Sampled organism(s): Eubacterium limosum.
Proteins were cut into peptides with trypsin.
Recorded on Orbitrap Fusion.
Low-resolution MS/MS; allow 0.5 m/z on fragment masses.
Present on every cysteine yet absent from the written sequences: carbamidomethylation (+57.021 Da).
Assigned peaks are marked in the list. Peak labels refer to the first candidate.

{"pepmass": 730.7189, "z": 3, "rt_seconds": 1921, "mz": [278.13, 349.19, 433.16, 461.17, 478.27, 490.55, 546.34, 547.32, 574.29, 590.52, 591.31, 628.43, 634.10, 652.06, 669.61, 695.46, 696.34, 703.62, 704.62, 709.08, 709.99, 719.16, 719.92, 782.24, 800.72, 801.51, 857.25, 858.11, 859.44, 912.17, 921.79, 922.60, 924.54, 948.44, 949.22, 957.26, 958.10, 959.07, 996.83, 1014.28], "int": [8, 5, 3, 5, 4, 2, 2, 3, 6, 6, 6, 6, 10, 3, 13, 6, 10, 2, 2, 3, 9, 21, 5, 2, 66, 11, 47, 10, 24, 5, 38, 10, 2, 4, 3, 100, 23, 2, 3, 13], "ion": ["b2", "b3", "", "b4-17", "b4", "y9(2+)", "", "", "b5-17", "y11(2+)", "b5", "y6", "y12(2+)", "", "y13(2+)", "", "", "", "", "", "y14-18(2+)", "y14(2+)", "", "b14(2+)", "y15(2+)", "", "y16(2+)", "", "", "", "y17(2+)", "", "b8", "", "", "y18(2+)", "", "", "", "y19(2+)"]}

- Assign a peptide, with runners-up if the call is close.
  {"YNAEIYVASSIHDVPGTLIK": "99%"}

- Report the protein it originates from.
  Aspartokinase (PTZ04_06140, A0ABT5ULP5), residues 221 to 240; it is shared, with other genes numbering 2.

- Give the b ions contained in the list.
  b2, b3, b4, b5, b8 and b14.